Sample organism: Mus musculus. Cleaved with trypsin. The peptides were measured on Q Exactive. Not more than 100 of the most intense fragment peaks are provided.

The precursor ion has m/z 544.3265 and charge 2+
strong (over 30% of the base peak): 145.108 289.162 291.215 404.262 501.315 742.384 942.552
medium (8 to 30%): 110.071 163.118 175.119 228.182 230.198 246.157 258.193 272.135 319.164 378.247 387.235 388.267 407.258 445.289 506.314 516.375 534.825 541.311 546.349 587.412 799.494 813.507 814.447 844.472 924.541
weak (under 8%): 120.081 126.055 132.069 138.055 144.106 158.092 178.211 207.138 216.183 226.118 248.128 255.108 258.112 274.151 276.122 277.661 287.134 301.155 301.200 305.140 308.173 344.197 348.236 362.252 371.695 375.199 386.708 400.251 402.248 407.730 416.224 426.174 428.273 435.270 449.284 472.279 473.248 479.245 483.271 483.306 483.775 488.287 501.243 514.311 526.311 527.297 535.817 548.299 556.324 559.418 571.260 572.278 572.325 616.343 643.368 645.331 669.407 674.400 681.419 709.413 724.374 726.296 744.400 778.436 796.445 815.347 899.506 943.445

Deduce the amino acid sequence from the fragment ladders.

The precursor at m/z 544.3265 with charge 2+ has a neutral mass of 1086.638 Da.

y ions: C-terminus first, starting mass water plus a proton (19.018):
y1 175.119: +156.101 = R
y2 289.162: +114.043 = N
y4 501.243: +212.081 = a gap consistent with D + P
y5 572.278: +71.035 = A
y6 844.472: +272.194 = K(+144.10)
Step from the final y ion to the whole peptide (MH+): 243.17 = V with the terminal +144.10

b ions, from the N-terminus, starting at a proton (1.007):
b2 516.375: +515.368 = a gap consistent with K(+144.10) + V, after taking off the terminal +144.10
b3 587.412: +71.037 = A
b5 799.494: +212.082 = a gap consistent with D + P
End of the b ladder to MH+ - H2O: 270.14 = a gap consistent with N + R

That gives [iTRAQ4plex]-VK[iTRAQ4plex]A<gap 212.082>NR; these steps do not settle the rest.

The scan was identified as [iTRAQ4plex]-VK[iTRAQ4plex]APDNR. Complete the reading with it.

212.082 Da is PD, whose residues add up to 212.080.
Total: 1086.639 Da calculated, 1086.638 Da from the precursor.

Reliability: 98%
Explained peaks: {"175.119": "y1", "289.162": "y2", "501.243": "y4", "572.278": "y5", "844.472": "y6", "516.375": "b2", "587.412": "b3", "799.494": "b5", "400.251": "b5^2", "158.092": "y1-NH3", "272.135": "y2-NH3", "216.183": "a1", "559.418": "a3", "535.817": "precursor-NH3^2", "145.108": "cleaved tag"}